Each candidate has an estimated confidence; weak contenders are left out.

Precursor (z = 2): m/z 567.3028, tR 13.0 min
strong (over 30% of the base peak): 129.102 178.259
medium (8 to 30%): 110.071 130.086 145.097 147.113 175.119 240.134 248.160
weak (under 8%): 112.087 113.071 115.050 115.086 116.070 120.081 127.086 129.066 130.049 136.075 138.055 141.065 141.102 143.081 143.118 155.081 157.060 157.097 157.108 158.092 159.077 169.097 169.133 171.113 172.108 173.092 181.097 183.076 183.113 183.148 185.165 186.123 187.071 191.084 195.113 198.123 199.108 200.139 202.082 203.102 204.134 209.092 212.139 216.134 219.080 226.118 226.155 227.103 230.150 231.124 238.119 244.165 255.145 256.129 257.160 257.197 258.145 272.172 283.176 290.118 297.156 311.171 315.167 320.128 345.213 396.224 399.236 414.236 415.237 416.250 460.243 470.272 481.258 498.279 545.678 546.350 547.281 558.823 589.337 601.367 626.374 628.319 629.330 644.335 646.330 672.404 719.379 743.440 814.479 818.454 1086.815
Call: TAM(+15.99)AAAK(+57.02)APTK [90%]
Formula: C47H84N14O16S
Monoisotopic mass: 1132.5910 Da
Precursor mass error: +0.0 ppm
Matched intensity: 41%
Bond coverage: 9 of 10
From protein: Large ribosomal subunit protein eL24 (RPL24, P83731)
Residues: 125-135
Protein's organism: Homo sapiens
Neutral mass: 1132.591 Da
Order not fixed by the main ion series: T1-A2
Ion assignments: [(129.102, "y1-H2O+"), (130.086, "y1-NH3+"), (145.097, "a2+"), (147.113, "y1+"), (155.081, "b2-H2O+"), (173.092, "b2+"), (230.150, "y2-H2O+"), (248.160, "y2+"), (256.129, "b3-CH4SO+"), (320.128, "b3+"), (345.213, "y3+"), (416.250, "y4+"), (481.258, "y9++"), (601.367, "y5+"), (672.404, "y6+"), (743.440, "y7+"), (814.479, "y8+")]

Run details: organism=Homo sapiens. Conditions of this sample: strain: HEK293T expressing RUNX1-Clu-Myc; genotype: overexpression of RUNX1-Clu-Myc; treatment: MG132 then Lanatoside C; dose: MG132 5 µM; time: MG132 1 h, then Lanatoside C 6 h. The sample was digested using trypsin. MS2 spectra: HCD, acquired on Orbitrap Fusion Lumos.